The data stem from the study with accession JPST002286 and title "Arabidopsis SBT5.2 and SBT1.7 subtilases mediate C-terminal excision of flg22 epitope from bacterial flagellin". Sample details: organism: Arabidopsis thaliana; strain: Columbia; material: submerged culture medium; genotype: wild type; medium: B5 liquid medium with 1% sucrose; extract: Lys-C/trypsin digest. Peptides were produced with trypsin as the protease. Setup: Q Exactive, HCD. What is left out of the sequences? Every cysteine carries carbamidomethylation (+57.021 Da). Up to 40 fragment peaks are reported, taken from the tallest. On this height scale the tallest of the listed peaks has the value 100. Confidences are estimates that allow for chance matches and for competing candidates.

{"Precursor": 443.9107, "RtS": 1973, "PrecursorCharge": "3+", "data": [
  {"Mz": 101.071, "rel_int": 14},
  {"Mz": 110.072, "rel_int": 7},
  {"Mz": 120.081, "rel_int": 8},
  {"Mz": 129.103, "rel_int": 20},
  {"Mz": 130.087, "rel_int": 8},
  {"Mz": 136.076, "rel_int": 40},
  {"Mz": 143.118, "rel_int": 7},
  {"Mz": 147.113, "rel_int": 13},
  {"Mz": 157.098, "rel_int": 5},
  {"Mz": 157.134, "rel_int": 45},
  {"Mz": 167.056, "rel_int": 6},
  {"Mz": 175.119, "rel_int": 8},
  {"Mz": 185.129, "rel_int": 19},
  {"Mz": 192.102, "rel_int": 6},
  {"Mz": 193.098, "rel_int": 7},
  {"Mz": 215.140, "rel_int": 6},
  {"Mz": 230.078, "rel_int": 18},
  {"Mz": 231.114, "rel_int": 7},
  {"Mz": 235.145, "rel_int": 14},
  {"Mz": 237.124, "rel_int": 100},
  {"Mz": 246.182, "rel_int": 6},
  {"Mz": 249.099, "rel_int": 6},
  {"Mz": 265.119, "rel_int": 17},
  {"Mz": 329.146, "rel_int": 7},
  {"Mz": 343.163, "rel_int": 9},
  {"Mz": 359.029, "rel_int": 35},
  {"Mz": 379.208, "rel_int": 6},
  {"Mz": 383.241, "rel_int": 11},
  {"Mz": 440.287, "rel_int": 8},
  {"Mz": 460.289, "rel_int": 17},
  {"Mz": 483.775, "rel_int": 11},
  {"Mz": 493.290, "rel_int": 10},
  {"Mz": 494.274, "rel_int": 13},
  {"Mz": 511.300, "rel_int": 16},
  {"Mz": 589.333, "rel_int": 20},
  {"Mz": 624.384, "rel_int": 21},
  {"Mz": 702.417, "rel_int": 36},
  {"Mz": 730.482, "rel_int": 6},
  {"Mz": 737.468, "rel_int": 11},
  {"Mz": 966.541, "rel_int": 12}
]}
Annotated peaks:
| m/z | ion |
|---|---|
| 147.113 | y1 |
| 246.182 | y2 |
| 383.241 | y3 |
| 511.300 | y4 |
| 624.384 | y5 |
| 737.468 | y6 |
| 966.541 | y8 |
| 483.775 | y8++ |
| 265.119 | b2 |
| 129.103 | y1-H2O |
| 130.087 | y1-NH3 |
| 493.290 | y4-H2O |
| 494.274 | y4-NH3 |
| 237.124 | a2 |
| 230.078 | int. N(+0.98)N |
| 329.146 | int. VN(+0.98)N |
| 343.163 | int. N(+0.98)NL |
| 379.208 | int. IQH |
| 101.071 | immonium Q |
| 110.072 | immonium H |
| 136.076 | immonium Y |
Candidate: TYVN(+0.98)NLIQHVK
Estimated confidence: weak
Next best: TYVNN(+0.98)LIQHVK (weak)
The site of the modification is ambiguous.
Precursor neutral mass: 1328.710 Da